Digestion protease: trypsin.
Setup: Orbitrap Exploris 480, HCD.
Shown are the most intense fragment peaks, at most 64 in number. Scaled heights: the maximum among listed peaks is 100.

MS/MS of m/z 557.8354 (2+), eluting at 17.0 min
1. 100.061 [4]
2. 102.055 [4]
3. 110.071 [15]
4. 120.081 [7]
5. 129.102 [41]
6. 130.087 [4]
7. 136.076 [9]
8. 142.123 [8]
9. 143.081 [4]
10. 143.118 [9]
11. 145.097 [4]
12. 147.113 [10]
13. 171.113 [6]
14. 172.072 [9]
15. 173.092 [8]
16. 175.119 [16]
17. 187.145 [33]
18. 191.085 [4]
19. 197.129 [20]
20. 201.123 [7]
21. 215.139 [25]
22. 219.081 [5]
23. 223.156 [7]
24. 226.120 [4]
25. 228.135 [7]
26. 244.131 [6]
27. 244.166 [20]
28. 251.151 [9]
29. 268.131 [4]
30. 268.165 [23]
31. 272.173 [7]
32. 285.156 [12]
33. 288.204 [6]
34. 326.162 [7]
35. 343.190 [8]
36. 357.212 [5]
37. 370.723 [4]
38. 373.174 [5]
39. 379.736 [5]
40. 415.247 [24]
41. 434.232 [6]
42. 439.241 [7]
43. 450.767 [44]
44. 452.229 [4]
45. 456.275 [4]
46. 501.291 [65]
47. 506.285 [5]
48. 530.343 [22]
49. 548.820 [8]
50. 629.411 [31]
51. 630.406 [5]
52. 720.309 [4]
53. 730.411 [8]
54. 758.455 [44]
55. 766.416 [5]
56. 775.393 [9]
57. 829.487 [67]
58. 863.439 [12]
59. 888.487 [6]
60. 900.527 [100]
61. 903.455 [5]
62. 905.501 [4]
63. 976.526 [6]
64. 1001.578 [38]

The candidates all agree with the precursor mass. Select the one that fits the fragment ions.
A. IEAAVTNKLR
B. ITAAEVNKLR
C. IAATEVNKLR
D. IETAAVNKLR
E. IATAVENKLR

Option B: ITAAEVNKLR.

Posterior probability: 99%
Matched peaks: 102.055 [E immonium] | 143.081 [internal-AA] | 145.097 [internal-TA-28] | 173.092 [internal-TA] | 175.119 [y1] | 187.145 [a2] | 197.129 [b2-18] | 215.139 [b2] | 226.120 [internal-TAA-18] | 244.131 [internal-TAA] | 268.165 [b3-18] | 288.204 [y2] | 357.212 [b4] | 370.723 [y6-18^2] | 373.174 [internal-TAAE] | 379.736 [y6^2] | 415.247 [y7^2] | 450.767 [y8^2] | 501.291 [y9^2] | 530.343 [y4] | 548.820 [p-18^2] | 629.411 [y5] | 758.455 [y6] | 829.487 [y7] | 900.527 [y8] | 1001.578 [y9]